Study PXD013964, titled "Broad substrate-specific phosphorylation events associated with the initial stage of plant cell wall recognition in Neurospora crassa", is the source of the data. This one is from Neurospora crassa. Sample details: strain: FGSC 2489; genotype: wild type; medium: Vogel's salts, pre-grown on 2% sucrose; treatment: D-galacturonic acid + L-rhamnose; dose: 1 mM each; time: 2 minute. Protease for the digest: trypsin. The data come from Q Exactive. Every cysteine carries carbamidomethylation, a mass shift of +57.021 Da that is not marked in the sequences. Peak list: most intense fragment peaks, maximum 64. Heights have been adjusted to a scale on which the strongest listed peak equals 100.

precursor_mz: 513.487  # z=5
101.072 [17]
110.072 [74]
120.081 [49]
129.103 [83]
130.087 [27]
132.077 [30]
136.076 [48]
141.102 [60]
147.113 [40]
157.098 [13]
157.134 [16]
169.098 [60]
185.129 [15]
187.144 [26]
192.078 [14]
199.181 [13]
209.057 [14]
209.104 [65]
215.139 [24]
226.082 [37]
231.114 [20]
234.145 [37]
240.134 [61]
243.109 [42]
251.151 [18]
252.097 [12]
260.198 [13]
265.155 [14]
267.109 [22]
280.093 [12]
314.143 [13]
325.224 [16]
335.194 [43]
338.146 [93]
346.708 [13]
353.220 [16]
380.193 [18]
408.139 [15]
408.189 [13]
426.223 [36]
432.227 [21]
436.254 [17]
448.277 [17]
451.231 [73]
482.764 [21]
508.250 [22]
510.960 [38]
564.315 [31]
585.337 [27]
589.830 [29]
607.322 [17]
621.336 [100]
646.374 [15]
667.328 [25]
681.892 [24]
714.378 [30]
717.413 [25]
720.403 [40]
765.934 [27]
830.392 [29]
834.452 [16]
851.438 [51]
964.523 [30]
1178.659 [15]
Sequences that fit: {"AHELIGVNQAPAALTLLHEHITSK": 0.99}
Modified residues: none
Formula: C114H187N33O34
Backbone bonds with an ion: 20 of 23
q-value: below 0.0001
Source protein: Eukaryotic translation initiation factor 3 subunit A (eif3a, Q7RWT1)
Order taken from the database: A1-H2, Q9-A10, T15-L16
Fragment ions: imm Q (101.072) | imm H (110.072) | y1-H2O (129.103) | y1-NH3 (130.087) | internal AP-CO (141.102) | y1 (147.113) | internal GV (157.098) | internal AL-CO (157.134) | internal AP (169.098) | internal AL (185.129) | internal LT-CO (187.144) | b2 (209.104) | internal LT (215.139) | y2 (234.145) | internal APA (240.134) | internal NQ (243.109) | internal LH (251.151) | internal HE (267.109) | y3 (335.194) | b3 (338.146) | internal PAAL (353.220) | internal HEL (380.193) | y7^2 (426.223) | y4 (448.277) | b4 (451.231) | y8^2 (482.764) | y14^3 (510.960) | b5 (564.315) | y5 (585.337) | y10^2 (589.830) | b6 (621.336) | y11^2 (646.374) | y12^2 (681.892) | y6 (714.378) | y13^2 (717.413) | b7 (720.403) | y14^2 (765.934) | b8 (834.452) | y7 (851.438) | y8 (964.523) | y10 (1178.659)